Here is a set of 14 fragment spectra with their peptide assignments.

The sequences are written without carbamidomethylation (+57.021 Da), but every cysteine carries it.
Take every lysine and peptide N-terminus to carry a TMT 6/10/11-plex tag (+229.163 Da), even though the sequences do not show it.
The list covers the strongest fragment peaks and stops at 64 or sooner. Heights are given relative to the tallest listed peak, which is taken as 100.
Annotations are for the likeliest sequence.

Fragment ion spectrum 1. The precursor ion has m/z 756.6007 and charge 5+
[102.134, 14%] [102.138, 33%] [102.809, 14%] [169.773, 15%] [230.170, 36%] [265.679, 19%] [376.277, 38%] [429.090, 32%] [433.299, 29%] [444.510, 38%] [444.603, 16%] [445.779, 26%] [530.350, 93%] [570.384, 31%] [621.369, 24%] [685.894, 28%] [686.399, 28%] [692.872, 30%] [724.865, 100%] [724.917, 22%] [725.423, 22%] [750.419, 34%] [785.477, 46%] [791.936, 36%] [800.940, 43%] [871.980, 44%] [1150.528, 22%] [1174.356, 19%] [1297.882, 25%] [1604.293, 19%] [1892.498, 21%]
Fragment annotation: {"230.170": "intact tag", "265.679": "y3++", "376.277": "y1", "433.299": "y2", "530.350": "y3", "621.369": "b8++", "685.894": "b9++", "686.399": "b9++ 13C", "750.419": "b10++", "785.477": "y6", "791.936": "b11-H2O++", "800.940": "b11++", "871.980": "b13++"}
Interpretation: AKPAAQSEEETAASPAASPTPQSAQEPSAPGK (strong, 90%)
Molecular formula: C153[13C]12H267N40[15N]3O57; Cleavages seen: 9 of 31; Stretches of unproven order: A1-E8, S14-E26, P27-A29

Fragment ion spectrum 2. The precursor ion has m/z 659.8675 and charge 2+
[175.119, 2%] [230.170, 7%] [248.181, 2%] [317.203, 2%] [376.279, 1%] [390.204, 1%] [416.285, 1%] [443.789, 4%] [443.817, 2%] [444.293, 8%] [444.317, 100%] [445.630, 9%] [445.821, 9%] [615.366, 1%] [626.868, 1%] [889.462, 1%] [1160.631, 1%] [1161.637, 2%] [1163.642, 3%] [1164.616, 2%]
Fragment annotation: {"175.119": "y1", "230.170": "intact tag", "317.203": "b1", "615.366": "b5"}
Interpretation: SLGGAVGSAASGR (strong, 90%)
Molecular formula: C51[13C]4H96N17[15N]O19; Cleavages seen: 3 of 12; Stretches of unproven order: L2-A5, V6-G12

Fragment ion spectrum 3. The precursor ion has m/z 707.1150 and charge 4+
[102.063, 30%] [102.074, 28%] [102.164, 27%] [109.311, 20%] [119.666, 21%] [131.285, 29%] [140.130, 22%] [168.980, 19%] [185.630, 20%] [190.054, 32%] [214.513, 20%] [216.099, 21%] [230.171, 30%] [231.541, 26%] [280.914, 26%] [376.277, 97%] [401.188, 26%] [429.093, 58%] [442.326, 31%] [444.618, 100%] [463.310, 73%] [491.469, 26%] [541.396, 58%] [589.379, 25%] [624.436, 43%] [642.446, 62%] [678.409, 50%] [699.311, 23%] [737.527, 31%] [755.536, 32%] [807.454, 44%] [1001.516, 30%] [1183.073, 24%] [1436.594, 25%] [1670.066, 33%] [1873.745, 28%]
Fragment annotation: {"230.171": "intact tag", "376.277": "y1", "442.326": "b2", "463.310": "y2", "541.396": "b3", "624.436": "b4-H2O", "642.446": "b4", "678.409": "y4", "737.527": "b5-H2O", "755.536": "b5", "807.454": "y5"}
Interpretation: VLVTIEEDDTVMEESVESQSK (strong, 90%)
Molecular formula: C114[13C]8H203N25[15N]2O46S; Cleavages seen: 8 of 20; Stretches of unproven order: V1-L2, E6-V16, S18-Q19

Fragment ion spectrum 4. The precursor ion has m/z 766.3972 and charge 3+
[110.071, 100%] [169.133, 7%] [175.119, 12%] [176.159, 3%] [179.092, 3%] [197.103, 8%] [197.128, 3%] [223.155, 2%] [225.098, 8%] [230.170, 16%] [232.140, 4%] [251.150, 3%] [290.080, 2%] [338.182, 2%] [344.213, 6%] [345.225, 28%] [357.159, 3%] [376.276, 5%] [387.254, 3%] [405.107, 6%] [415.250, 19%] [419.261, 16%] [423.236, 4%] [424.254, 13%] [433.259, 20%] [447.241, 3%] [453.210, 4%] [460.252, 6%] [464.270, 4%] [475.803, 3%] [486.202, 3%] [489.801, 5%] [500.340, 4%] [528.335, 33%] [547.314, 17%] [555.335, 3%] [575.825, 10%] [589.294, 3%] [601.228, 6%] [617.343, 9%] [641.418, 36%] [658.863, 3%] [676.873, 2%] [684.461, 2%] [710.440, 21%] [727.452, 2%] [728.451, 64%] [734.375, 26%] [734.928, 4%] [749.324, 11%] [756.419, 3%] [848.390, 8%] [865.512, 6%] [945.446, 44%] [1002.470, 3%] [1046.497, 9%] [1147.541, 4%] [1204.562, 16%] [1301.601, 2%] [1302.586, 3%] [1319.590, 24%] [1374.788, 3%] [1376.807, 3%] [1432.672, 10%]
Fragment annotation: {"110.071": "imm. H", "169.133": "internal PV-CO", "175.119": "y1", "197.103": "internal SH-CO", "197.128": "internal PV", "223.155": "internal HL-CO", "225.098": "internal SH", "230.170": "intact tag", "232.140": "y2", "251.150": "internal HL", "290.080": "internal CE", "338.182": "internal ISH", "344.213": "b1", "345.225": "y3", "357.159": "internal PVC", "387.254": "a2", "405.107": "internal CED", "415.250": "b2", "424.254": "b6-H2O++", "433.259": "b6++", "453.210": "internal SHLD", "460.252": "y4", "486.202": "internal PVCE", "489.801": "b7++", "500.340": "a3", "528.335": "b3", "547.314": "b8++", "575.825": "b9++", "589.294": "y5", "601.228": "internal PVCED", "617.343": "b10-H2O++", "641.418": "b4", "676.873": "b11++", "710.440": "b5-H2O", "728.451": "b5", "749.324": "y6", "848.390": "y7", "865.512": "b6", "945.446": "y8", "1046.497": "y9", "1147.541": "y10", "1204.562": "y11", "1319.590": "y12", "1432.672": "y13"}
Interpretation: NALISHLDGTTPVCEDIGR (very strong, 99%)
Molecular formula: C94[13C]4H162N27[15N]O33S; Cleavages seen: 18 of 18; Stretches of unproven order: none

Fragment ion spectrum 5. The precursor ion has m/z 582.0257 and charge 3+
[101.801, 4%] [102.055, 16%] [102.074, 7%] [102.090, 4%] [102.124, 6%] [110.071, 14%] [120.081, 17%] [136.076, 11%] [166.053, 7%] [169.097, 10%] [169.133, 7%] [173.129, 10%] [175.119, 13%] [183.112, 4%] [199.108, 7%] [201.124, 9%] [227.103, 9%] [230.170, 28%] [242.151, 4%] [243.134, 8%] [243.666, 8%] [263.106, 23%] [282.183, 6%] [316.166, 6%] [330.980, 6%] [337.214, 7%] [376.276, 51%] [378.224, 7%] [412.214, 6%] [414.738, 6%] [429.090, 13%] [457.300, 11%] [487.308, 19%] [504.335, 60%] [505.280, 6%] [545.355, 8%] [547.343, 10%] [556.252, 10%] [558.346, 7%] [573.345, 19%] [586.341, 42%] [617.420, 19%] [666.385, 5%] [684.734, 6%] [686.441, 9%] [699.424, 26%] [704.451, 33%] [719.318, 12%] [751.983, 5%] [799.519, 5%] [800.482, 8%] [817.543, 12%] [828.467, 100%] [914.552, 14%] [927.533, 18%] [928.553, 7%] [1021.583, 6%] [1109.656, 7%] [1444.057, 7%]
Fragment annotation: {"102.055": "imm. E", "173.129": "internal LS-CO", "183.112": "internal LS-H2O", "201.124": "internal LS", "230.170": "intact tag", "242.151": "internal LQ", "243.134": "internal LE", "376.276": "y1", "457.300": "b2", "487.308": "y2-NH3", "504.335": "y2", "558.346": "a3", "586.341": "b3", "617.420": "y3", "686.441": "y4-H2O", "699.424": "b4", "704.451": "y4", "799.519": "y5-H2O", "817.543": "y5", "828.467": "b5", "927.533": "b6"}
Interpretation: NLELEVLSLQK (very strong, 99%)
Molecular formula: C73[13C]8H140N16[15N]2O23; Cleavages seen: 9 of 10; Stretches of unproven order: N1-L2

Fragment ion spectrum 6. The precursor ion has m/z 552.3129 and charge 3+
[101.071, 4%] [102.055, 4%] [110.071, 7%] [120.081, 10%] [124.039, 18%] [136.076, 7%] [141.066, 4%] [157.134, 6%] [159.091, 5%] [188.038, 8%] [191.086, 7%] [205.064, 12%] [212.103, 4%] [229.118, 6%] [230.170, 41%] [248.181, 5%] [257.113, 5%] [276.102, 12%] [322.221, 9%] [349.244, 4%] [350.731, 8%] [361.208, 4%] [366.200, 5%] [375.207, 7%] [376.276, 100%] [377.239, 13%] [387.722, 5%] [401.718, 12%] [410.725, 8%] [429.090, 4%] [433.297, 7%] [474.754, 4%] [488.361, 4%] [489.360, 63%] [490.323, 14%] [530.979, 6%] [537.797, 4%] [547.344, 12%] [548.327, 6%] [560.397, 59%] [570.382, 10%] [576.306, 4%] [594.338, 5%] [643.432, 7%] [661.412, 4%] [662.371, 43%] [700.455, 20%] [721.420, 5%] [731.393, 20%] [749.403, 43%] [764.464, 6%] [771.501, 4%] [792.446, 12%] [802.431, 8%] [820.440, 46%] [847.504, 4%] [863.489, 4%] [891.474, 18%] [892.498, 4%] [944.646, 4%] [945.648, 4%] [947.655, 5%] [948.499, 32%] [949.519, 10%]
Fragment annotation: {"120.081": "imm. F", "205.064": "internal GM(+15.99)", "230.170": "intact tag", "276.102": "internal AGM(+15.99)", "349.244": "a1", "376.276": "y1", "377.239": "b1", "489.360": "y2", "490.323": "b2", "530.979": "parent-CH4SO+++", "547.344": "b3", "560.397": "y3", "643.432": "y4-CH4SO", "662.371": "b4", "700.455": "y5-CH4SO", "731.393": "b5-H2O", "749.403": "b5", "792.446": "a6", "802.431": "b6-H2O", "820.440": "b6", "891.474": "b7", "948.499": "b8"}
Interpretation: FLGDSAAGM(+15.99)AIK (very strong, 99%)
Molecular formula: C68[13C]8H125N15[15N]2O21S; Cleavages seen: 11 of 11; Stretches of unproven order: none

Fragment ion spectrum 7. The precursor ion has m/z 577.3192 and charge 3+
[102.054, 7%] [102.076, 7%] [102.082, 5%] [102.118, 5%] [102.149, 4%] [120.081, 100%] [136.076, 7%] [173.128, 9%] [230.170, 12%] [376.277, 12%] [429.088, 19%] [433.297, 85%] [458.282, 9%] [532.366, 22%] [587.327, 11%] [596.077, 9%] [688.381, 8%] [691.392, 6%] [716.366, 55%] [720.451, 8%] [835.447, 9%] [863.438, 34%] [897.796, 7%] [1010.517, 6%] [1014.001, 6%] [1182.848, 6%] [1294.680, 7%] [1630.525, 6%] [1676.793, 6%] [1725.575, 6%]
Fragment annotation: {"102.054": "imm. E", "120.081": "imm. F", "230.170": "intact tag", "376.277": "y1", "433.297": "y2", "458.282": "b2", "532.366": "y3", "587.327": "b3", "716.366": "b4", "720.451": "y5", "835.447": "a5", "863.438": "b5", "1010.517": "b6"}
Interpretation: DLEEFFSTVGK (very strong, 99%)
Molecular formula: C74[13C]8H126N14[15N]2O24; Cleavages seen: 8 of 10; Stretches of unproven order: D1-L2, S7-T8

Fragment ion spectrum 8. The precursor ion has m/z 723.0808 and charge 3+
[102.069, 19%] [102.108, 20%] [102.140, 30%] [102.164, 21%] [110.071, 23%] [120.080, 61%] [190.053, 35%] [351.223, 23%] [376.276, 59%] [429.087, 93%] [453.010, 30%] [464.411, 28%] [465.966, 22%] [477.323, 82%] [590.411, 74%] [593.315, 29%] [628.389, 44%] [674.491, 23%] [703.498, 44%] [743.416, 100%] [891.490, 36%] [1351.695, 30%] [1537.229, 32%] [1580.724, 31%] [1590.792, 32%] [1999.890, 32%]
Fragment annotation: {"120.080": "imm. F", "376.276": "y1", "477.323": "y2", "590.411": "y3", "628.389": "b4", "703.498": "y4", "743.416": "b5"}
Interpretation: DGIIDFTSGSELLITK (strong, 90%)
Molecular formula: C92[13C]8H165N19[15N]2O31; Cleavages seen: 6 of 15; Stretches of unproven order: D1-I4, F6-L12

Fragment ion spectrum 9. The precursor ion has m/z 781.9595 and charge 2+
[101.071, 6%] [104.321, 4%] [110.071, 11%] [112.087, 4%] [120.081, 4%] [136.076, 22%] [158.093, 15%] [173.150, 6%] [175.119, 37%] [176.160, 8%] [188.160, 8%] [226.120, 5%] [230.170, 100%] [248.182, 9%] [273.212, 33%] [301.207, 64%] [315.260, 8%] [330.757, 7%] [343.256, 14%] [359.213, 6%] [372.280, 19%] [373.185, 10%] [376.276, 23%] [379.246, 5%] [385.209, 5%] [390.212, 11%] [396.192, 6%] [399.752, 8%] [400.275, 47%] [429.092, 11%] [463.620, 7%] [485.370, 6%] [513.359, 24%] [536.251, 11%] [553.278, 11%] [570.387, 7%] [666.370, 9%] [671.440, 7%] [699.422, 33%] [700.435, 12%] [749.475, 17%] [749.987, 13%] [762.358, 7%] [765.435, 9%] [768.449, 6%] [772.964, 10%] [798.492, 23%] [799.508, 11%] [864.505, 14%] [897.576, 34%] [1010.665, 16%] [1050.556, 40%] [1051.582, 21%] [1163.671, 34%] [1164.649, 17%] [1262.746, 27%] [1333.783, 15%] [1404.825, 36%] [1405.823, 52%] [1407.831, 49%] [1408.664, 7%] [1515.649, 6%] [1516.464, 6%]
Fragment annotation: {"112.087": "imm. R-NH3", "136.076": "imm. Y", "158.093": "y1-NH3", "175.119": "y1", "230.170": "intact tag", "273.212": "a1", "301.207": "b1", "372.280": "a2", "373.185": "y4-NH3", "385.209": "internal GEVV", "390.212": "y4", "400.275": "b2", "485.370": "a3", "513.359": "b3", "536.251": "y5-NH3", "553.278": "y5", "570.387": "b4", "666.370": "y6", "699.422": "b5", "765.435": "y7", "772.964": "parent-H2O++", "798.492": "b6", "864.505": "y8", "897.576": "b7", "1010.665": "b8", "1050.556": "y10", "1163.671": "y11"}
Interpretation: AVLGEVVLYSGAR (very strong, 99%)
Molecular formula: C68[13C]4H120N17[15N]O20; Cleavages seen: 10 of 12; Stretches of unproven order: S10-A12

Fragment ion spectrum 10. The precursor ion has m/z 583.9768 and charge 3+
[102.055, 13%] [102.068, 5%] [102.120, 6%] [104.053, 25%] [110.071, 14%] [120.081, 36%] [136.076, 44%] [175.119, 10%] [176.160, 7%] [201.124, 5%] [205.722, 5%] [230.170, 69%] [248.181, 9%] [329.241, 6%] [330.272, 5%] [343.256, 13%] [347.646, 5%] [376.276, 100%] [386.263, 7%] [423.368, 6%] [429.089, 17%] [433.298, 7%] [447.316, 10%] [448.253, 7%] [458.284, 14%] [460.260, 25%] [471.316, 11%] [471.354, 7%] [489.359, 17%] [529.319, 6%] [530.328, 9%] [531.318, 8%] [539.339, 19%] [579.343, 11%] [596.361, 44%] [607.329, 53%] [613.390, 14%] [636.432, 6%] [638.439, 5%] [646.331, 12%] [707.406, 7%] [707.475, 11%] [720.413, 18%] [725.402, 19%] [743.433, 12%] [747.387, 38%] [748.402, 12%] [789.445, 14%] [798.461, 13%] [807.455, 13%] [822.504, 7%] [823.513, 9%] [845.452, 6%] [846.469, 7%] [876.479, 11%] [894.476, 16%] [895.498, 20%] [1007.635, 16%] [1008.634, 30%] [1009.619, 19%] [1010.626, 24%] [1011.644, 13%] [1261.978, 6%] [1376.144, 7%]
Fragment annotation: {"102.055": "imm. E", "104.053": "imm. M", "120.081": "imm. F", "136.076": "imm. Y", "201.124": "internal IS", "230.170": "intact tag", "376.276": "y1", "460.260": "b2", "539.339": "y2", "596.361": "y3", "607.329": "b3", "720.413": "b4", "725.402": "y4", "894.476": "b6"}
Interpretation: TEFISSMEGYK (very strong, 99%)
Molecular formula: C73[13C]8H126N14[15N]2O24S; Cleavages seen: 8 of 10; Stretches of unproven order: T1-E2

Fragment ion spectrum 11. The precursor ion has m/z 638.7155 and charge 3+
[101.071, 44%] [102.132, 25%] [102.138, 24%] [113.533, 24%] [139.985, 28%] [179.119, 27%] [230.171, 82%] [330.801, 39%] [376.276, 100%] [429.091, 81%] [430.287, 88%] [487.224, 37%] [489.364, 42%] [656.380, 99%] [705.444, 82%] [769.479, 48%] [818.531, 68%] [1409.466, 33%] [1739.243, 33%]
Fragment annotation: {"101.071": "imm. Q", "230.171": "intact tag", "376.276": "y1", "430.287": "b2", "489.364": "y2", "656.380": "b4", "705.444": "y4", "769.479": "b5", "818.531": "y5"}
Interpretation: SLPELQQALSELK (very strong, 99%)
Molecular formula: C80[13C]8H150N18[15N]2O26; Cleavages seen: 7 of 12; Stretches of unproven order: S1-L2, P3-E4, Q6-A8, S10-E11

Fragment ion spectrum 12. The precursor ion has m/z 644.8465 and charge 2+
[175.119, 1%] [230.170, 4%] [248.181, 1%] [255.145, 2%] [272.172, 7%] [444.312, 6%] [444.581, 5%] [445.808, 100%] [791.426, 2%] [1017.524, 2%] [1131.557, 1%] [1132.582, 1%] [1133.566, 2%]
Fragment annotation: {"175.119": "y1", "230.170": "intact tag", "255.145": "y2-NH3", "272.172": "y2", "791.426": "b5", "1017.524": "b7"}
Interpretation: FQGTQPEPR (strong, 90%)
Molecular formula: C54[13C]4H90N15[15N]O17; Cleavages seen: 3 of 8; Stretches of unproven order: F1-Q5, P6-E7

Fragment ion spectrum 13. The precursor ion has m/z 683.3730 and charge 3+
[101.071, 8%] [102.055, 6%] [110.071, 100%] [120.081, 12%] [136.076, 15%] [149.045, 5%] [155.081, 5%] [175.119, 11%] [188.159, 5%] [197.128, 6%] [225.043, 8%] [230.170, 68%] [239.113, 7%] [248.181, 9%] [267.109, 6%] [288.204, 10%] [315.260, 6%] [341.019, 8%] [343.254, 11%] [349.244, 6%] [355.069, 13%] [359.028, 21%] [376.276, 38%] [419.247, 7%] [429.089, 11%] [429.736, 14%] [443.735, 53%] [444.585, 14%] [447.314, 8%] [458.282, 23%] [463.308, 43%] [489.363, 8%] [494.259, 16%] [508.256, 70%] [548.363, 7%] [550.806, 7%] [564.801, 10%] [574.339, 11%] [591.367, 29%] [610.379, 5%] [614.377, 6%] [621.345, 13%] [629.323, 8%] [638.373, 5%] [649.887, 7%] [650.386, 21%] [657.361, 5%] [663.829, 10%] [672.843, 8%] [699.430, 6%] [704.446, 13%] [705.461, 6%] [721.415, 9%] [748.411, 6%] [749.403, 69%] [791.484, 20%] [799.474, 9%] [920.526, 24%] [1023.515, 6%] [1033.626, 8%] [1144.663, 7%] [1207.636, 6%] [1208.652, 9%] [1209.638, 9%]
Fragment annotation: {"101.071": "imm. Q", "102.055": "imm. E", "110.071": "imm. H", "136.076": "imm. Y", "230.170": "intact tag", "239.113": "internal HE-CO", "267.109": "internal HE", "315.260": "a1", "343.254": "b1", "376.276": "y1", "443.735": "b5++", "458.282": "b2", "463.308": "y2", "508.256": "b6++", "564.801": "b7++", "574.339": "y3-NH3", "591.367": "y3", "621.345": "b3", "629.323": "b8++", "663.829": "b9-H2O++", "704.446": "y4", "749.403": "b4", "791.484": "y5", "920.526": "y6"}
Interpretation: LDYQHEIESLQSK (very strong, 99%)
Molecular formula: C85[13C]8H148N20[15N]2O29; Cleavages seen: 12 of 12; Stretches of unproven order: none

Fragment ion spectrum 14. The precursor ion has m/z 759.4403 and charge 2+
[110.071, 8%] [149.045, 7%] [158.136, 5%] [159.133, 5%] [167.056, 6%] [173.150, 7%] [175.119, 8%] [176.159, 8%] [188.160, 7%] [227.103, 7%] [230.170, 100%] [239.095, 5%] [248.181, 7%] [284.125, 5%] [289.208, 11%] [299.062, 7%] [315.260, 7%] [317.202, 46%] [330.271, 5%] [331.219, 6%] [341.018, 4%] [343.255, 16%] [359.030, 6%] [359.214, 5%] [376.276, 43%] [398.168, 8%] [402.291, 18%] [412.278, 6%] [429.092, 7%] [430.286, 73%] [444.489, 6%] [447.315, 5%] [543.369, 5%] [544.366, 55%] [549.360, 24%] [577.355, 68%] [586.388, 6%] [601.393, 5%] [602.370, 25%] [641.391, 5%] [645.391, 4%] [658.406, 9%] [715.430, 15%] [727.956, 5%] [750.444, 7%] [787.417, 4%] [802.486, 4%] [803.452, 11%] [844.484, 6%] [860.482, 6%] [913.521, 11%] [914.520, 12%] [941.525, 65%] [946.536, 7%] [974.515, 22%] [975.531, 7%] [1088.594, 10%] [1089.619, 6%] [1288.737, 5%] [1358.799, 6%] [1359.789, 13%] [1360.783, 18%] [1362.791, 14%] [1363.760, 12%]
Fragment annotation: {"227.103": "internal PE", "230.170": "intact tag", "284.125": "internal PEG", "289.208": "a1", "317.202": "b1", "376.276": "y1", "398.168": "internal PEGN", "402.291": "a2", "412.278": "b2-H2O", "430.286": "b2", "447.315": "y2", "544.366": "y3", "549.360": "a3", "577.355": "b3", "658.406": "y4", "715.430": "y5", "803.452": "b5", "941.525": "y7", "974.515": "b7", "1088.594": "y8"}
Interpretation: SLFPEGNPAK (very strong, 99%)
Molecular formula: C64[13C]8H114N14[15N]2O19; Cleavages seen: 8 of 9; Stretches of unproven order: P4-E5

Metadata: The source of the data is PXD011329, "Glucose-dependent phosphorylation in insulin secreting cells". This sample is of Rattus norvegicus origin. The protease used was trypsin. The instrument used was LTQ Orbitrap Elite.